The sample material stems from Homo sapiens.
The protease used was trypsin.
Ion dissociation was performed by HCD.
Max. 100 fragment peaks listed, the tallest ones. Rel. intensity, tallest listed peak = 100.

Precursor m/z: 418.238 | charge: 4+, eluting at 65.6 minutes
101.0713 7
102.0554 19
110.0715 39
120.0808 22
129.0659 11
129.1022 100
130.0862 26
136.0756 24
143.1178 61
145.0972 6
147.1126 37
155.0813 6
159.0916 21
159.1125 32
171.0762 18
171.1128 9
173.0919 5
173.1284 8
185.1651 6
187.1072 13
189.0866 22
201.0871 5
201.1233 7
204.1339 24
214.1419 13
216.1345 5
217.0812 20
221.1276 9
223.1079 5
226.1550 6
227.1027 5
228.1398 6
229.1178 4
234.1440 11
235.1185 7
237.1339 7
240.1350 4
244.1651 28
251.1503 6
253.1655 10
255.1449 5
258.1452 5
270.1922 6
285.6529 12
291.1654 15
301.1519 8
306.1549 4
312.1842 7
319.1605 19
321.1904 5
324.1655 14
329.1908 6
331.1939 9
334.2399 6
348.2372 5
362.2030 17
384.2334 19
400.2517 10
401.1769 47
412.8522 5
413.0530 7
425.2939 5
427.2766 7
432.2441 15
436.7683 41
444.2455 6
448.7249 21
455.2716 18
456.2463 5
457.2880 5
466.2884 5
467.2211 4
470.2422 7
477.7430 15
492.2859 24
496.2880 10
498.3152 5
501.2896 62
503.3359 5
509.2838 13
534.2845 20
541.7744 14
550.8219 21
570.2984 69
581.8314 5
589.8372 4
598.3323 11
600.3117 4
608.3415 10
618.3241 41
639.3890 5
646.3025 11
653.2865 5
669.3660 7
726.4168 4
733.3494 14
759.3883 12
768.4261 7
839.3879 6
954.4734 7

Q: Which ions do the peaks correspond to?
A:
m/z 102.0554: E immonium
m/z 129.1022: y1-H2O
m/z 130.0862: y1-NH3
m/z 147.1126: y1
m/z 173.0919: y4-NH3 2+
m/z 216.1345: y2-H2O
m/z 228.1398: b4 2+
m/z 234.1440: y2
m/z 253.1655: b2-NH3
m/z 258.1452: y6-NH3 2+
m/z 270.1922: b2
m/z 285.6529: b5 2+
m/z 291.1654: y3
m/z 362.2030: y4
m/z 384.2334: b3
m/z 427.2766: a4
m/z 436.7683: y9 2+
m/z 455.2716: b4
m/z 492.2859: y10-H2O 2+
m/z 501.2896: y10 2+
m/z 550.8219: y11 2+
m/z 570.2984: b5
m/z 598.3323: b11 2+
m/z 608.3415: y12 2+
m/z 669.3660: b6

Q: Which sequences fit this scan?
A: LRNADVEARIGIAGSK - 0.99
Another precursor seems to contribute: TDWLDGK (2+, m/z 417.70): y2 204.1339, b2 217.0812, y3 319.1605, y4 432.2441, y5 618.3241, y6 733.3494